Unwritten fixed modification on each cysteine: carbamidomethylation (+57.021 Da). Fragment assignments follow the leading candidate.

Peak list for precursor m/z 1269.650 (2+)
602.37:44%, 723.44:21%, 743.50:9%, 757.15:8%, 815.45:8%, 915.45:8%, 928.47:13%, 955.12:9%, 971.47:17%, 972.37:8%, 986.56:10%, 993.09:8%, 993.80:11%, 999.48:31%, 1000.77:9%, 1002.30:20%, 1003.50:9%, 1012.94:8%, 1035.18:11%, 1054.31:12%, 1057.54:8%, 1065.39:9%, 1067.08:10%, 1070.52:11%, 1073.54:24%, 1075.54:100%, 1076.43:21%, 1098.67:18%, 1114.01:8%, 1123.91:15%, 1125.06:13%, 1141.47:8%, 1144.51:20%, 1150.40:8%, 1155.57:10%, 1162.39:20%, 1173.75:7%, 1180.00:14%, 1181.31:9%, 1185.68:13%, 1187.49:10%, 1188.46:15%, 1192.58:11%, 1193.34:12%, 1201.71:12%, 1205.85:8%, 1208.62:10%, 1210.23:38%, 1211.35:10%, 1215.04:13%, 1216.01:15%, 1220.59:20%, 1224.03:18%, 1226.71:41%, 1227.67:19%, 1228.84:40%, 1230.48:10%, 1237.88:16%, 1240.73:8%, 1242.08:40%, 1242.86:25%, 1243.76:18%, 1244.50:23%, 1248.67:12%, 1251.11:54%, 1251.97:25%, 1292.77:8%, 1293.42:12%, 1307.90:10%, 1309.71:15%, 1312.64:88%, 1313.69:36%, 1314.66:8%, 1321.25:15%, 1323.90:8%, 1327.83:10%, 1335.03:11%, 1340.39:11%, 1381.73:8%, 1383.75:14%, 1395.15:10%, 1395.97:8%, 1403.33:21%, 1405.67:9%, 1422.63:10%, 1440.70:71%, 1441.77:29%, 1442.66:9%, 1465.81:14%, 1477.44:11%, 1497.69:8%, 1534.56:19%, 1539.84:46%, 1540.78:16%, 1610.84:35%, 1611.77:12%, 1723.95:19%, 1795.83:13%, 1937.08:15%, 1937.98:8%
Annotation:
m/z 602.37: y_6
m/z 915.45: y_11
m/z 1073.54: y_13
m/z 1144.51: y_14
m/z 1312.64: y_16
m/z 1383.75: y_17
m/z 1440.70: y_18
m/z 1539.84: y_19
m/z 1610.84: y_20
m/z 1723.95: y_21
m/z 955.12: y_24^2
m/z 1075.54: y_27^2
m/z 815.45: b_10
m/z 928.47: b_11
m/z 999.48: b_12
m/z 1098.67: b_13
m/z 1155.57: b_14
m/z 1226.71: b_15
m/z 1323.90: b_16
m/z 1465.81: b_18
m/z 1937.08: b_25
m/z 1208.62: b_15-18
m/z 971.47: a_12
m/z 1070.52: a_13
m/z 1227.67: b_15 13C
m/z 1313.69: y_16 13C
m/z 1441.77: y_18 13C
m/z 1540.78: y_19 13C
m/z 1611.77: y_20 13C
m/z 1937.98: b_25 13C
Rank 1: FAAVPSGGGAIAVGAPAAASGGGAAPAAESK
Chance of being right: 99%
Mods: none; Theoretical neutral mass: 2537.2874 Da; Matched intensity: 45%; Cleavages seen: 13 of 30; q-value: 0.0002; Neutral mass: 2537.285 Da

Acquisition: The digesting enzyme was trypsin. Method used for fragmentation: CID. The fragment scans are low resolution (about ±0.5 m/z).